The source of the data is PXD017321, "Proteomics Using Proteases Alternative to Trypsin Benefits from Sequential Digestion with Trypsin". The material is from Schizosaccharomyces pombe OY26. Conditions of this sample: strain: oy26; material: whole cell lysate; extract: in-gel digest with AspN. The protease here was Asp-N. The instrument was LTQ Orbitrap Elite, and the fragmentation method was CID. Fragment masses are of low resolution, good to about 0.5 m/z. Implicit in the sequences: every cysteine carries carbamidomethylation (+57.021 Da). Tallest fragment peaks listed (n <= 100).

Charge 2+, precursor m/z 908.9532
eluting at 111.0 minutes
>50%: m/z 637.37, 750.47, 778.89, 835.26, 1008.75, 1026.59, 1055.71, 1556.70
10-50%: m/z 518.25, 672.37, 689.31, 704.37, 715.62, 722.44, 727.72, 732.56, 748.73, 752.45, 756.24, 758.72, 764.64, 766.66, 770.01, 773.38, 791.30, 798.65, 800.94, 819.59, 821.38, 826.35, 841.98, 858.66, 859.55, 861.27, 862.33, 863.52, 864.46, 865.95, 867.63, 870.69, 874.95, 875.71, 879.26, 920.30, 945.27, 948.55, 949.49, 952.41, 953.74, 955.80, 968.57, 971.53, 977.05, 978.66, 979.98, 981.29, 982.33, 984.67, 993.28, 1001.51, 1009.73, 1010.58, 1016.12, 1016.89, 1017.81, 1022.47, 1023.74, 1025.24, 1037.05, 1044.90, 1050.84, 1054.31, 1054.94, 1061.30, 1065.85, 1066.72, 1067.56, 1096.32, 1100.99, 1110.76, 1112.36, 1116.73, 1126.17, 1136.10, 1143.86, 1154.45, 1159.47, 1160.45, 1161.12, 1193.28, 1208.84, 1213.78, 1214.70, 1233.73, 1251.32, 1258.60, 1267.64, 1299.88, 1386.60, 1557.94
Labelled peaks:
672.37 → y6+
1026.59 → y9+
518.25 → b5+
791.30 → b7+
920.30 → b8+
1258.60 → b11+
1386.60 → b12+
1556.70 → b14+
778.89 → b14++
773.38 → b7-H2O+
Leading candidate: DSSIDCLEPKLQGIIE (very high)
Modifications: only the fixed ones | Chemical formula: C77H129N19O29S | Monoisotopic mass: 1815.8924 Da | Precursor error: -0.3 ppm | Explained intensity: 17% | Protein match: Threonine dehydratase, mitochondrial (SPBC1677.03c, O94634)